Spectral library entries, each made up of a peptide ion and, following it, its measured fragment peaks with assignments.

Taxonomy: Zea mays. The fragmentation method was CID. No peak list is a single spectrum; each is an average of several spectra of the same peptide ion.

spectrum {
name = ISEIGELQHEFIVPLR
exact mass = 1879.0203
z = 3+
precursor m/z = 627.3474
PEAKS
1) 312.1489 <15> "b3-H2O"
2) 330.1602 <12> "b3"
3) 385.2499 <14> "y3"
4) 484.3159 <15> "y4"
5) 597.3977 <10> "y5"
6) 691.3773 <9>
7) 719.3868 <83> "y12++"
8) 744.4654 <17> "y6"
9) 775.9267 <48> "y13++"
10) 831.4428 <10> "y14-H2O++"
11) 840.4483 <45> "y14++"
12) 873.5061 <15> "y7"
13) 874.9583 <10> "y15-H2O++"
14) 883.9626 <100> "y15++"
15) 1010.5666 <14> "y8"
}
Certainty: very strong